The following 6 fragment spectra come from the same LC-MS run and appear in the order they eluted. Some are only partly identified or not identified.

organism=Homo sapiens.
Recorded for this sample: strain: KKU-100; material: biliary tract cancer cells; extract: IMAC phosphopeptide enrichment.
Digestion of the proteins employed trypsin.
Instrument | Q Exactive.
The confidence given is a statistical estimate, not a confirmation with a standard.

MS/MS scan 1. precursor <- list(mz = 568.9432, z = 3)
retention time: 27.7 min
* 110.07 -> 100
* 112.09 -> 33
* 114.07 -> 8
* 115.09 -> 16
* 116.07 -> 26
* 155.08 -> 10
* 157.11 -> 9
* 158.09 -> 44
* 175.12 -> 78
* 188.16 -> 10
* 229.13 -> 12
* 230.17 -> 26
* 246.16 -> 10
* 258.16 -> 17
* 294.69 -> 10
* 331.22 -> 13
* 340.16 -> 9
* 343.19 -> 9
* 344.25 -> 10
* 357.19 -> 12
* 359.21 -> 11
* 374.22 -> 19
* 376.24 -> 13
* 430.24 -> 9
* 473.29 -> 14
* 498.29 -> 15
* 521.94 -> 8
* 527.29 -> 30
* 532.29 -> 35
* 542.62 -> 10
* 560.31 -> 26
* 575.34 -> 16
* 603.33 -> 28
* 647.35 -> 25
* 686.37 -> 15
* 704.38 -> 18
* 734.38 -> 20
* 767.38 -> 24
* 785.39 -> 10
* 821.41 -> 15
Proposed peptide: (tmt)-ERTS(ph)TSSSSVQAR, uncertain / (tmt)-ERT(ph)STSSSSVQAR, outside chance
Too few site-determining ions to place the modification firmly.
Taxon: Homo sapiens
Labelled peaks (top candidate): y1 175.12 | y2 246.16 | y3 374.22 | y4 473.29 | y5 560.31 | y6 647.35 | y7 734.38 | y8 821.41 | b1 359.21 | b2++ 258.16 | y1-H2O 157.11 | y1-NH3 158.09 | y2-NH3 229.13 | y3-NH3 357.19 | b2-NH3 498.29 | b4-H3PO4++ 343.19 | a1 331.22 | immonium R-NH3 112.09 | intact tag 230.17

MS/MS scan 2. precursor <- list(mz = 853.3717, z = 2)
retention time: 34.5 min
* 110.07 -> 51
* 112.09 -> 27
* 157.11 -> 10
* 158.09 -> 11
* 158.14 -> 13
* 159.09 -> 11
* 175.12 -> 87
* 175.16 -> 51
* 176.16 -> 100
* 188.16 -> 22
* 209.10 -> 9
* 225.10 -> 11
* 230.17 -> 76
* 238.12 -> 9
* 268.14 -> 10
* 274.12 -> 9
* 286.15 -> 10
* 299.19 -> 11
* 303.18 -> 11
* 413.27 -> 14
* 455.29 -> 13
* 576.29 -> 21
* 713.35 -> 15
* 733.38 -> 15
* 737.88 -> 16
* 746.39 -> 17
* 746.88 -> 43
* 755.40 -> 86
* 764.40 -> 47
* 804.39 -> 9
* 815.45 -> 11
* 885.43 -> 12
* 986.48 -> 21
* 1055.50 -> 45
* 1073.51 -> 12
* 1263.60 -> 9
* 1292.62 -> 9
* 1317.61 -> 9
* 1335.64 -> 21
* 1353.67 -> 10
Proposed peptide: (tmt)-S(ph)RS(ph)TTAHSWQR, probable / (tmt)-S(ph)RST(ph)TAHSWQR, outside chance
Too few site-determining ions to place the modification firmly.
Matched intensity: 43%; Taxon: Homo sapiens
Labelled peaks (top candidate): y1 175.12 | y2 303.18 | y4 576.29 | y5 713.35 | y7 885.43 | y8 986.48 | y1-H2O 157.11 | y1-NH3 158.09 | y2-NH3 286.15 | y9-H3PO4 1055.50 | b2-H3PO4 455.29 | prec-H3PO4++ 804.39 | immonium H 110.07 | immonium R-NH3 112.09 | immonium W 159.09 | intact tag 230.17

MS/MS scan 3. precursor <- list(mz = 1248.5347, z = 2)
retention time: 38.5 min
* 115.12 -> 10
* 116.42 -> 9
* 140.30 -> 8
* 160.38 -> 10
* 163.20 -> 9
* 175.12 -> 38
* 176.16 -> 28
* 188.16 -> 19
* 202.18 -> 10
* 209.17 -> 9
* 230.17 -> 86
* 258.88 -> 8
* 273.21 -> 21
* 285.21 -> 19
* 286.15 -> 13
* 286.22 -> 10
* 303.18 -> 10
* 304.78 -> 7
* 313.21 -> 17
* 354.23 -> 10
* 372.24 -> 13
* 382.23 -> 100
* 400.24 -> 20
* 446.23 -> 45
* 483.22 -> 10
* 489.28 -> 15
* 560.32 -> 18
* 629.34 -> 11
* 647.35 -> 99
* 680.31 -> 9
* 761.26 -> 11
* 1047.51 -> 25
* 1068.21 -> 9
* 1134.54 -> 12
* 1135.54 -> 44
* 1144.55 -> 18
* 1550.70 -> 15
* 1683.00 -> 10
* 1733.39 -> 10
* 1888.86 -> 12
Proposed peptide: (tmt)-M(ox)S(ph)PM(ox)GTASGSNSPTSDSASVQR, probable
Matched intensity: 47%; Taxon: Homo sapiens
Labelled peaks: y1 175.12 | y2 303.18 | y4 489.28 | y5 560.32 | y6 647.35 | y10 1047.51 | y11 1134.54 | y16 1550.70 | y2-NH3 286.15 | y6-H2O 629.34 | y20-CH4SO 1888.86 | b2-H3PO4 446.23 | intact tag 230.17

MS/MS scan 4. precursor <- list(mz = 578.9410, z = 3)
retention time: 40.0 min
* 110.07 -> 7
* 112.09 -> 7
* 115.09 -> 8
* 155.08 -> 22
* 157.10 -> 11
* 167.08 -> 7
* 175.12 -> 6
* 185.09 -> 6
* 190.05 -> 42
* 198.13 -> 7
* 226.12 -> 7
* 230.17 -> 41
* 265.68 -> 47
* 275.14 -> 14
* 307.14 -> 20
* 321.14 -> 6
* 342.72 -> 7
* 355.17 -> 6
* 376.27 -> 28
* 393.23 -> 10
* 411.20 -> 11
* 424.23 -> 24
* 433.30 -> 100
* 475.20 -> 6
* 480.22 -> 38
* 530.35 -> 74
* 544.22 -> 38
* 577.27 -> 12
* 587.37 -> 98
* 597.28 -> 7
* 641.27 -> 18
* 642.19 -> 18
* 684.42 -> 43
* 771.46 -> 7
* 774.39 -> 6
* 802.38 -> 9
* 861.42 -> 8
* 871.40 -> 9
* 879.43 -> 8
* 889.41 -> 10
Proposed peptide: (ac)-M(ox)ERS(ph)PPQSPGPGK(tmt), secure
Matched intensity: 75%; Taxon: Homo sapiens
Labelled peaks: y1 376.27 | y2 433.30 | y3 530.35 | y3++ 265.68 | y4 587.37 | y5 684.42 | y5++ 342.72 | y6 771.46 | b1 190.05 | b3 475.20 | b4 642.19 | b3-CH4SO 411.20 | b4-H3PO4 544.22 | b5-H3PO4 641.27 | b5-H3PO4++ 321.14 | internal PG 155.08 | internal SP-CO 157.10 | internal SP-H2O 167.08 | internal SP 185.09 | internal PQ 226.12 | immonium R-NH3 112.09 | intact tag 230.17

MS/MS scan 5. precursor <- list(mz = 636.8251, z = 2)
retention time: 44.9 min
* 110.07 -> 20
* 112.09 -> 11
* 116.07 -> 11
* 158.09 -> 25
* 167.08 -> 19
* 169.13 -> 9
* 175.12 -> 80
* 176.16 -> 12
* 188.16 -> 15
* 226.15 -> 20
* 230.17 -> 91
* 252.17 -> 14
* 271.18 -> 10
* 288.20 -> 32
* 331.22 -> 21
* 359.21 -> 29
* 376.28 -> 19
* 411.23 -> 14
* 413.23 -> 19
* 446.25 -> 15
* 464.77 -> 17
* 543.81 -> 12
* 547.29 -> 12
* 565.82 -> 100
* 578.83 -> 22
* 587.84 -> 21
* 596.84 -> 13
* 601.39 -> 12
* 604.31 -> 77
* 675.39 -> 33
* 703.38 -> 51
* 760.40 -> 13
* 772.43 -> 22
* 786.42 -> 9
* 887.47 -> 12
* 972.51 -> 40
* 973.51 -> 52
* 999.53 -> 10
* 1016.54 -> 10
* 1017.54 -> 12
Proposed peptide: (tmt)-ESTGVTT(ph)LR, favoured / (tmt)-ESTGVT(ph)TLR, outside chance
Too few site-determining ions to place the modification firmly.
Taxon: Homo sapiens
Labelled peaks (top candidate): y1 175.12 | y2 288.20 | b1 359.21 | b2 446.25 | b3 547.29 | b4 604.31 | b5 703.38 | y1-NH3 158.09 | y2-NH3 271.18 | b6-H2O 786.42 | b7-H3PO4 887.47 | a1 331.22 | a5 675.39 | prec-H3PO4++ 587.84 | immonium R-NH3 112.09 | intact tag 230.17

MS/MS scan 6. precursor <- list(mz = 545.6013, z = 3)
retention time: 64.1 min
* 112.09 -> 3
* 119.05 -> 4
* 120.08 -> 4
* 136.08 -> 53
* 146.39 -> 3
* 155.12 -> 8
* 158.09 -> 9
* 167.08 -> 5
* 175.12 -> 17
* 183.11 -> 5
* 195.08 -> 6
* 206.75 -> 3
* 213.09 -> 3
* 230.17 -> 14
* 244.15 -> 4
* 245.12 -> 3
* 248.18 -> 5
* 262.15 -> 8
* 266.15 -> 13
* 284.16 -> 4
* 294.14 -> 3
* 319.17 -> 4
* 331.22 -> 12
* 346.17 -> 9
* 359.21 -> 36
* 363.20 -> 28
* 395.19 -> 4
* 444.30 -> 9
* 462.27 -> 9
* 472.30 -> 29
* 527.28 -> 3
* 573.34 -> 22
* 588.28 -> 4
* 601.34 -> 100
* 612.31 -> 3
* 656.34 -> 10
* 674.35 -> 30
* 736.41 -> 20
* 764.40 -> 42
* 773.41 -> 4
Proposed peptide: (tmt)-EIEYVET(ph)VTSR, secure
Matched intensity: 82%; Taxon: Homo sapiens
Labelled peaks: y1 175.12 | y2 262.15 | y3 363.20 | y4 462.27 | b1 359.21 | b2 472.30 | b3 601.34 | b4 764.40 | y1-NH3 158.09 | y2-NH3 245.12 | y3-NH3 346.17 | y6-H3PO4 674.35 | y7-H3PO4 773.41 | a1 331.22 | a2 444.30 | a3 573.34 | a4 736.41 | immonium R-NH3 112.09 | immonium Y 136.08 | intact tag 230.17